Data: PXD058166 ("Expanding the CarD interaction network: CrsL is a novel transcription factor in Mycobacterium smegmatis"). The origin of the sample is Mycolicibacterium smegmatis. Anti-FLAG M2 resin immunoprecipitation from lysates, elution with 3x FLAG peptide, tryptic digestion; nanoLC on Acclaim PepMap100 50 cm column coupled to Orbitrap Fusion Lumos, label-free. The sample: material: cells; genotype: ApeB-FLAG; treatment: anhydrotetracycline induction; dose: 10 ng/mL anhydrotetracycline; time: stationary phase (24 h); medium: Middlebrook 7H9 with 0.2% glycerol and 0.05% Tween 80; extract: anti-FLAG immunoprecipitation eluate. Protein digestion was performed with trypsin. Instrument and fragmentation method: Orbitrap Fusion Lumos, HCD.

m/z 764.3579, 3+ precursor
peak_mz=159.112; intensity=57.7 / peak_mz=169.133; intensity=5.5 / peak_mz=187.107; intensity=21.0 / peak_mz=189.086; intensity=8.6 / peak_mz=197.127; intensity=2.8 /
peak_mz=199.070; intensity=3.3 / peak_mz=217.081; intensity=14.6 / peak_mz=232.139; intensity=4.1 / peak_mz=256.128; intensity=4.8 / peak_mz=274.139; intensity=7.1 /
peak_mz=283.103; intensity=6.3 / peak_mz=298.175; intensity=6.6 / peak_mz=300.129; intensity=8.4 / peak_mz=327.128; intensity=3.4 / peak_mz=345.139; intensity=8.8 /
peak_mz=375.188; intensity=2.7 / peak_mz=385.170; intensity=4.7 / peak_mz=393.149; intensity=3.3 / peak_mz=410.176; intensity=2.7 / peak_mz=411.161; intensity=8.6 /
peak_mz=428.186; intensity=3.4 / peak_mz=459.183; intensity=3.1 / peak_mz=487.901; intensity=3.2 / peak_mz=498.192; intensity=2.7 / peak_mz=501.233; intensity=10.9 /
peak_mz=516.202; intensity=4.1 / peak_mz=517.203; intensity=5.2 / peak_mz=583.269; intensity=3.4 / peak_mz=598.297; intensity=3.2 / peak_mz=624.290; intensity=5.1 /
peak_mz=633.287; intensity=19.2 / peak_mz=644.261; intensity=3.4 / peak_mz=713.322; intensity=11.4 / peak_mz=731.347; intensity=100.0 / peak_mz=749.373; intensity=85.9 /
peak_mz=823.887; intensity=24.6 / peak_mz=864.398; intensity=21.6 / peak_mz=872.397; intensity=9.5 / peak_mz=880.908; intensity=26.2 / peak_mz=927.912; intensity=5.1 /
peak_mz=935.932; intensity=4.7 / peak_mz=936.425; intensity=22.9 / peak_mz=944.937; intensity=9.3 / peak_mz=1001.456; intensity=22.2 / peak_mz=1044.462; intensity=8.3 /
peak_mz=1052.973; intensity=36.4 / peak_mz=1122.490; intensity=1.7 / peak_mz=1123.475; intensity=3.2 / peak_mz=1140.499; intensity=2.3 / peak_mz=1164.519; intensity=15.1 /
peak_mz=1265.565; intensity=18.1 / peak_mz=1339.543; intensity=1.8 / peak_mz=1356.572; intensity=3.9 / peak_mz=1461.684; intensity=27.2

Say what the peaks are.
a2 at 159.112, int. PV-28 at 169.133, b2 at 187.107, int. SE-28 at 189.086, int. PV at 197.127, int. SE-18 at 199.070, int. SE at 217.081, y2 at 232.139, b3-18 at 256.128, b3 at 274.139, int. PVT at 298.175, int. QNG at 300.129, int. SEQ-18 at 327.128, int. SEQ at 345.139, y6^2 at 375.188, b4-18 at 385.170, int. QNGQ at 428.186, int. SEQN at 459.183, y8^2 at 501.233, int. TYHD at 517.203, int. PVTYH at 598.297, y10^2 at 633.287, int. PVTYHD at 713.322, y12^2 at 731.347, y6 at 749.373, y14^2 at 823.887, y7 at 864.398, y15-17^2 at 872.397, y15^2 at 880.908, y16-18^2 at 935.932, y16-17^2 at 936.425, y16^2 at 944.937, y8 at 1001.456, y18-17^2 at 1044.462, y18^2 at 1052.973, y9 at 1164.519, y10 at 1265.565, y12 at 1461.684

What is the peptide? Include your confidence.
SVSEQNGQPVTYHDPC[Carbamidomethyl]FLGR
ID confidence: 0.99

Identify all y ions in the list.
y2, y6, y7, y8, y9, y10, y12, y14, y15, y16 and y18.

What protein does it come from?
Iron-sulfur-binding reductase (MSMEI_0673, I7FE09), residues 622 to 641.